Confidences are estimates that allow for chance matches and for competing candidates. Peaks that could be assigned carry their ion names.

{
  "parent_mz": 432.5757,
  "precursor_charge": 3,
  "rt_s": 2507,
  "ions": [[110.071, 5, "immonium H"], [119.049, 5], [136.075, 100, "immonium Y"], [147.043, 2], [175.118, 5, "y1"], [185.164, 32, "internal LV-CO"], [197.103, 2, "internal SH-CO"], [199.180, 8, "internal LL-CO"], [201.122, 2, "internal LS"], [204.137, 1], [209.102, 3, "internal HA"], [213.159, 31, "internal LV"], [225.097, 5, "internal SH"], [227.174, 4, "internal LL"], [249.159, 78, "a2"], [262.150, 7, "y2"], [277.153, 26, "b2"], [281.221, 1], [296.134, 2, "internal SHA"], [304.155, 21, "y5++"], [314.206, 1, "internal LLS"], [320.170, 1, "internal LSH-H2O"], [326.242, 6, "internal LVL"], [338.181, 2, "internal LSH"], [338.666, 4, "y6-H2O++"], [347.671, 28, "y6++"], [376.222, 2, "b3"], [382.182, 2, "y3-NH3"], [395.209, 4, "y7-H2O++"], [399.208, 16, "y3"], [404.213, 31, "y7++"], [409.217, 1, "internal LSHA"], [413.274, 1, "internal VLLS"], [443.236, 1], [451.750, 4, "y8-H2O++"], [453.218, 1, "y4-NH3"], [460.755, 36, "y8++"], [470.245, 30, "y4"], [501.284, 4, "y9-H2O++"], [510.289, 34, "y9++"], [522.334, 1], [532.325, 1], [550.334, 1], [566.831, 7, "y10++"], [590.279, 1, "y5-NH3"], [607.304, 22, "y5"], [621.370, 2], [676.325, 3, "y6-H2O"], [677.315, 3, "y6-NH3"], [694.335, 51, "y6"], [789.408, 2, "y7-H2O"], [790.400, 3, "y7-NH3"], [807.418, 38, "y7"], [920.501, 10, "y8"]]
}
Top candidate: YLVLLSHAHSR, probability 99%
Calculated mass: 1294.7146 Da | Intensity explained: 98% | Protein: Zinc finger protein 692 (ZNF692, Q9BU19) | Residues: 82-92 | Organism: Homo sapiens | Precursor neutral mass: 1294.705 Da

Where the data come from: The material is from Homo sapiens. Spectra were acquired by HCD fragmentation.